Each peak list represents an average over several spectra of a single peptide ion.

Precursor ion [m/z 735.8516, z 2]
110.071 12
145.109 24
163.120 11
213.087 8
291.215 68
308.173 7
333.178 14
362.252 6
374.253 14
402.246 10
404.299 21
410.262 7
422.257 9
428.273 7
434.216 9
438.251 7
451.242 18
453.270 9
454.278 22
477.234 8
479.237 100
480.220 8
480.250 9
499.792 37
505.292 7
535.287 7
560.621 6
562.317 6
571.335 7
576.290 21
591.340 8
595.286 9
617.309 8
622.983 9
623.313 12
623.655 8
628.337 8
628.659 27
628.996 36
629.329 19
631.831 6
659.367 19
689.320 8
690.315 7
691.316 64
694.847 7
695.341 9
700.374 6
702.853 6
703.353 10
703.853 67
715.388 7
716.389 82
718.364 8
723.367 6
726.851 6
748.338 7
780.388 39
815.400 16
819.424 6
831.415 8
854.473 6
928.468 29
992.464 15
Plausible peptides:
- [+144.1021]-YGNPDGPGM[+15.9949]MK[+144.1021] (prob. 55%)
- [+144.1021]-YGNPDGPGMM[+15.9949]K[+144.1021] (prob. 45%)
Same sequence; the site is what is uncertain.
Assignments (first sequence):
mz,ion
291.215,y1
422.257,y2
723.367,y5
780.388,y6
992.464,y8
308.173,b1
479.237,b3
576.290,b4
691.316,b5
748.338,b6
505.292,y3-CH4SO
562.317,y4-CH4SO
659.367,y5-CH4SO
716.389,y6-CH4SO
831.415,y7-CH4SO
928.468,y8-CH4SO
451.242,a3
703.853,precursor-CH4SO 2+
726.851,precursor-H2O 2+
145.109,whole tag

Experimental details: The sample is from Plasmodium falciparum. Precursors were fragmented using HCD.